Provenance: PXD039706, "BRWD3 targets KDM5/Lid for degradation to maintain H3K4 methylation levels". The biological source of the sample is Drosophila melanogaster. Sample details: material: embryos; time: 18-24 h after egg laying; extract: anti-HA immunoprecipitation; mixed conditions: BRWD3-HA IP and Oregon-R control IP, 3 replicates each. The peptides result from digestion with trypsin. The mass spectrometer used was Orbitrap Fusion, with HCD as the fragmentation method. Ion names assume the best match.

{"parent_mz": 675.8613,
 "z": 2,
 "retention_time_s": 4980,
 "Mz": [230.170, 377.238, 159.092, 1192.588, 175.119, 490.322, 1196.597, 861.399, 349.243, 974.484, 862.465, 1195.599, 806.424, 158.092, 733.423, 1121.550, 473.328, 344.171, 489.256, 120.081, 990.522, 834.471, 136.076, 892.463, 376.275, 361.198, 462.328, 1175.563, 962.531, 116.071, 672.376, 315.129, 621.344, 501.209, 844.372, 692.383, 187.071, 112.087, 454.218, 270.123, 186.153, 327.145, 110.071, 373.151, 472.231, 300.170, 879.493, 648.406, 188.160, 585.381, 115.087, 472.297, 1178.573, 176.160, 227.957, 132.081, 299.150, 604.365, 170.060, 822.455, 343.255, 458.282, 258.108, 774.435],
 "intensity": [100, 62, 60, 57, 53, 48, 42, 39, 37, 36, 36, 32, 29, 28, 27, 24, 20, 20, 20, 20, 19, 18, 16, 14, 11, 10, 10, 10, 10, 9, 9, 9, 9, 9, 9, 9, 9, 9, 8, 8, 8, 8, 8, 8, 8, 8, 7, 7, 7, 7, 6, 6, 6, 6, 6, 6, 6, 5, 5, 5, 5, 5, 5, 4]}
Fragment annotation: {"imm R-NH3": 112.087, "imm F": 120.081, "y1-NH3": 158.092, "imm W": 159.092, "y1": 175.119, "int. GE": 187.071, "cleaved tag": 230.170, "int. EQ": 258.108, "int. IW": 300.170, "int. GEQ": 315.129, "y2-NH3": 344.171, "a1": 349.243, "y2": 361.198, "int. WGE": 373.151, "b1": 377.238, "a2": 462.328, "y3-NH3": 472.231, "y3": 489.256, "b2": 490.322, "int. WGEQ": 501.209, "a3": 648.406, "b4": 733.423, "a5": 834.471, "y6-NH3": 844.372, "y6": 861.399, "b5": 862.465, "a6": 962.531, "y7": 974.484, "b6": 990.522}
Rank 1: (+229.16)-FIWGEQWR (almost certain, 99%)
Chemical formula: C63[13C]4H92N15[15N]O14
From protein: AT15782p (CG30183, Q86NU0)
Species: Drosophila melanogaster